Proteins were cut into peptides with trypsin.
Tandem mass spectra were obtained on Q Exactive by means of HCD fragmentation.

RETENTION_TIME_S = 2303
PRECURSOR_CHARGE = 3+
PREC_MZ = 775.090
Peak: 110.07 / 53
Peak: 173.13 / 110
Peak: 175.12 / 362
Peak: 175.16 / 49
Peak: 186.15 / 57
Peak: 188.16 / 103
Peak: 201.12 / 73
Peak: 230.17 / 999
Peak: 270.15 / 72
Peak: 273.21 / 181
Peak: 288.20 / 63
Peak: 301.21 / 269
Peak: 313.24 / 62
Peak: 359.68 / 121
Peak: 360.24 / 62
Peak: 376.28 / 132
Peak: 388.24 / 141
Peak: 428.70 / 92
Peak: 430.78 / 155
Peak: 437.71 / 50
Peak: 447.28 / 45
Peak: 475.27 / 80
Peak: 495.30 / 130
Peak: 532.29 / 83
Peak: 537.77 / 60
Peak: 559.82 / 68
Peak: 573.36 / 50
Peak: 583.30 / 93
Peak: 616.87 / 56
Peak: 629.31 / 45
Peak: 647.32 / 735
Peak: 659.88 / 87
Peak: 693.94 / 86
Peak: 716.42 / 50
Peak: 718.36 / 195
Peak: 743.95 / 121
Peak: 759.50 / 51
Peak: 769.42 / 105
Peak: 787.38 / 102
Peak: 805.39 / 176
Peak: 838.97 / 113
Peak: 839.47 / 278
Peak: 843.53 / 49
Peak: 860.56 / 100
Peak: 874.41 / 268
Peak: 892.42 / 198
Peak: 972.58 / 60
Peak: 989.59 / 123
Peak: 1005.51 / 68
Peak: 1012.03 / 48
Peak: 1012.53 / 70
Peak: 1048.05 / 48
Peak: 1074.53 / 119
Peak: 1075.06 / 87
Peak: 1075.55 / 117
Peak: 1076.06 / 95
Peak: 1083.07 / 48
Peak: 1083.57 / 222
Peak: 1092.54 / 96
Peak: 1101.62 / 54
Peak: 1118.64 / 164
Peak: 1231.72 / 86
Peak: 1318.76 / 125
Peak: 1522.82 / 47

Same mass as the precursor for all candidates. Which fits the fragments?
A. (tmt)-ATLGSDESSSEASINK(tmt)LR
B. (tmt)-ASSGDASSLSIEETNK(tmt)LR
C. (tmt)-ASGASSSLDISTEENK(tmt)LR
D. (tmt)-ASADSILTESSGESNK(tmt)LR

Pick B, (tmt)-ASSGDASSLSIEETNK(tmt)LR. Count of matched b and y ions: 6 for A, 25 for B, 12 for C and 7 for D.

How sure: 99%
Fragment ions: tag ion (230.17), b(5) (647.32), y(1) (175.12), b(1) (301.21), b(8)-H2O (874.41), b(8) (892.42), b(6) (718.36), a(1) (273.21), b(7) (805.39), y(7) (1118.64), y(5)++ (430.78), b(2) (388.24), y(6)++ (495.30), y(9) (1318.76), y(6) (989.59), b(10)-H2O (1074.53), y(13)++ (838.97), int SL-CO (173.13), precursor-NH3+++ (769.42), b(7)-H2O (787.38), y(5) (860.56), b(10) (1092.54), y(9)++ (659.88), y(8) (1231.72), b(4) (532.29), b(3) (475.27), int SL (201.12), y(17)++ iso1 (1012.53), b(9) (1005.51), y(7)++ (559.82), y(2) (288.20), a(2) (360.24), y(7)-NH3 (1101.62), y(4) (759.50), int TNK(tmt) (573.36), y(10)++ (716.42), y(5)-NH3 (843.53), y(17)++ (1012.03), a(3) (447.28), b(5)-H2O (629.31)